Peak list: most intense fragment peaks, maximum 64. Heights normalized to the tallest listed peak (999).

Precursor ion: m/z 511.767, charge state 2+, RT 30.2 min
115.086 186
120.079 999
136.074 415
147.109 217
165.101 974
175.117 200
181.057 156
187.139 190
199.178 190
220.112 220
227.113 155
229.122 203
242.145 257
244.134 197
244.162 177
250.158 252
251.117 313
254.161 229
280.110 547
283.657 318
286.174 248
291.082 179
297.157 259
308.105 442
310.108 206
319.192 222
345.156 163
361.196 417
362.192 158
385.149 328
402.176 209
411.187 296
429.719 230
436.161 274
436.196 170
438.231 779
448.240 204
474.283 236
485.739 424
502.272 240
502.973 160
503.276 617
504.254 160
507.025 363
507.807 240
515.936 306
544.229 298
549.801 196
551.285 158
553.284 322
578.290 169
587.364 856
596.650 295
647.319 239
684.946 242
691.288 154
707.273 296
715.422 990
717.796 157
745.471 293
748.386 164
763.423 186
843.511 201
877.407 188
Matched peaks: 175.12 y1; 361.20 y2; 474.28 y3; 587.36 y4; 715.42 y5; 438.23 y6++; 308.11 b2; 436.16 b3; 429.72 y6-NH3++; 280.11 a2; 402.18 internal-C[Carbamidomethyl]QL; 120.08 Imm-F
Plausible peptides:
1. FC[Carbamidomethyl]QLLWR (99%)
Mods: carbamidomethylation on C2
Calculated mass: 1021.5168 Da
Explained intensity: 32%
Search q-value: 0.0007
Protein: Eukaryotic translation initiation factor 3 subunit B (EIF3B, P55884)
Location: 699-705
Stretches of unproven order: none

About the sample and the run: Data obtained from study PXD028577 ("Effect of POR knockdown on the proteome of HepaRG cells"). The origin of the sample is Homo sapiens. Experimental condition: strain: HepaRG; material: differentiated HepaRG cells; genotype: vector control. Digestion enzyme: trypsin. Source instrument: 6550 iFunnel Q-TOF LC/MS.